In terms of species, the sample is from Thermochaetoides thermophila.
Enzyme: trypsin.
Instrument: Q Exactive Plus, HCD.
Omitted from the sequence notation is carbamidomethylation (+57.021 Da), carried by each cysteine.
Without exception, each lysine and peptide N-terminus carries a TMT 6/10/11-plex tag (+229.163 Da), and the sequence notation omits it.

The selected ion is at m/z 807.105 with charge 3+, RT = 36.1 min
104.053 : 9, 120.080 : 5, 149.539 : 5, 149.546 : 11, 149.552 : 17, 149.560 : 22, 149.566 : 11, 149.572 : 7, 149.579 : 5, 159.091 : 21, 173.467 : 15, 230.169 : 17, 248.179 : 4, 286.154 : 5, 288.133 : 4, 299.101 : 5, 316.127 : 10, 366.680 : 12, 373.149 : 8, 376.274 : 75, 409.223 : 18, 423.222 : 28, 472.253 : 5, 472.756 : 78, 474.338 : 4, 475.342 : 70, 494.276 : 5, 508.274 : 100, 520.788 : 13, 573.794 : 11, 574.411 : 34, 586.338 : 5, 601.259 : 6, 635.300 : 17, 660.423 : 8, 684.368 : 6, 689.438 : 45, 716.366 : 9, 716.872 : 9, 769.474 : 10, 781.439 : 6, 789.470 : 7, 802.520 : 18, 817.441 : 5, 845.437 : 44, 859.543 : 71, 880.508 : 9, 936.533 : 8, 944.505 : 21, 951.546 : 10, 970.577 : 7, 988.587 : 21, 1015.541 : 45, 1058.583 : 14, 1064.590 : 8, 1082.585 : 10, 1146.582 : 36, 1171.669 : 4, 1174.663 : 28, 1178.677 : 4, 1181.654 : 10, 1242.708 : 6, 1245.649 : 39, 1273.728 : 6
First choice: M[Oxidation]NSGPIVAMVWEGLDVVK
Conf.: 99%
Modified residues: oxidation on M1; Intensity explained: 59%; Backbone bonds with an ion: 13 of 17; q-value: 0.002; Neutral mass: 2418.293 Da; Cleavage: one end was not made by the enzyme
Fragment ions: [(104.053, "Imm-M"), (159.091, "Imm-W"), (230.169, "tag ion"), (286.154, "internal VW"), (288.133, "internal WE-CO"), (316.127, "internal WE"), (373.149, "internal WEG"), (376.274, "y1"), (475.342, "y2"), (574.411, "y3"), (635.300, "b4"), (689.438, "y4"), (781.439, "b6-CH4SO"), (802.520, "y5"), (817.441, "a6"), (845.437, "b6"), (859.543, "y6"), (880.508, "b7-CH4SO"), (944.505, "b7"), (951.546, "b8-CH4SO"), (970.577, "y7-H2O"), (988.587, "y7"), (1015.541, "b8"), (1082.585, "b9-CH4SO"), (1146.582, "b9"), (1174.663, "y8"), (1181.654, "b10-CH4SO"), (1245.649, "b10"), (1273.728, "y9")]